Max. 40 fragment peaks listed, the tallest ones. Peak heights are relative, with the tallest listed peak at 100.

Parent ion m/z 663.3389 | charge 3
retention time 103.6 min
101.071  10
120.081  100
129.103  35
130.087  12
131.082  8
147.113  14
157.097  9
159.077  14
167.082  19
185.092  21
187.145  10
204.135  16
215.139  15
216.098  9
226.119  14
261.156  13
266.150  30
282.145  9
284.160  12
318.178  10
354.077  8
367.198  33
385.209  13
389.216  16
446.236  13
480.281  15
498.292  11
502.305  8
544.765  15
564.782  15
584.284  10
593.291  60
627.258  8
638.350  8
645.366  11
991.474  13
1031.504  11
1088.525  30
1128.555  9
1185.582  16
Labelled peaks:
120.081 immonium F
129.103 y1-H2O
130.087 y1-NH3
131.082 y2^2+
147.113 y1
157.097 SP-CO internal
159.077 b2
167.082 SP-H2O internal
185.092 SP internal
187.145 TL-CO internal
215.139 TL internal
261.156 y2
266.150 PSV-H2O internal
282.145 PPS internal
284.160 PSV internal
385.209 PSVT internal
389.216 y4
498.292 PSVTL internal
502.305 y5
544.765 y10^2+
584.284 y11-H2O^2+
593.291 y11^2+
638.350 b7-H2O
645.366 PSVTLF internal
991.474 y9
1088.525 y10
1185.582 y11
Best candidate: ASPSVTLFPPSSEE[Carbamidomethyl]LGANK
Reliability: 20%
Could also be: ASPSVTLFPPSSE[Carbamidomethyl]ELGANK 20%
Same sequence; the site is what is uncertain.
Measured neutral mass: 1986.995 Da

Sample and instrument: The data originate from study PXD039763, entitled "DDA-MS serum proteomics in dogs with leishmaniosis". The sample analysed here came from Canis lupus familiaris. The protease here was trypsin. MS instrument: Q Exactive.